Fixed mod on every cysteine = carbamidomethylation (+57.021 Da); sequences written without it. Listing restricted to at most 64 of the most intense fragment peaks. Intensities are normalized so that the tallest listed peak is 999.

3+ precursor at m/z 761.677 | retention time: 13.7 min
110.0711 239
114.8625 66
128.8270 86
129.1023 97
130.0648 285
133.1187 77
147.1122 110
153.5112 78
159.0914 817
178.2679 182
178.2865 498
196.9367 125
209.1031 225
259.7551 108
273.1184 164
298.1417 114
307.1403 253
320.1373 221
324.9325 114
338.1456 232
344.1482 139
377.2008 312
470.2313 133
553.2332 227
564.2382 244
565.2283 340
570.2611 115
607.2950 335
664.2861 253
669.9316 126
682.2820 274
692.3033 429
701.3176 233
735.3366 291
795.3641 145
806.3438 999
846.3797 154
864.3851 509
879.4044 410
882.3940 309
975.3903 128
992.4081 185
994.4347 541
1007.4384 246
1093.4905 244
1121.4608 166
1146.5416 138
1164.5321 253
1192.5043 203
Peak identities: 147.1122 [y1 +K] | 307.1403 [y2 +C] | 565.2283 [y4 +EE] | 664.2861 [y5 +V] | 735.3366 [y6 +A] | 1007.4384 [y9 +SGQ] | 701.3176 [y13 2+] | 553.2332 [b5] | 682.2820 [b6 +E] | 795.3641 [b7 +I] | 882.3940 [b8 +S] | 129.1023 [y1-H2O] | 846.3797 [y7-NH3] | 692.3033 [y13-H2O 2+] | 864.3851 [b8-H2O] | 273.1184 [int SGQ] | 298.1417 [int PAE] | 320.1373 [int HAE-H2O] | 338.1456 [int HAE] | 110.0711 [H immonium]
Ranking:
* EQSHAEISPPAESGQAVEECK (prob. 0.99)
Backbone bonds with an ion: 10 of 20
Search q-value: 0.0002
Organism: Homo sapiens
Observed mass: 2282.009 Da
Order not fixed by the main ion series: E1-A5, P9-E12, S13-Q15

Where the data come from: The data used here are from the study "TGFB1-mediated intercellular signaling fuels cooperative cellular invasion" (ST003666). Sample organism: Homo sapiens. Conditions of this sample: material: conditioned medium; strain: follower subpopulation. Cleavage enzyme: trypsin. Fragmentation by HCD; spectra measured on Thermo Orbitrap Fusion Lumos Tribrid.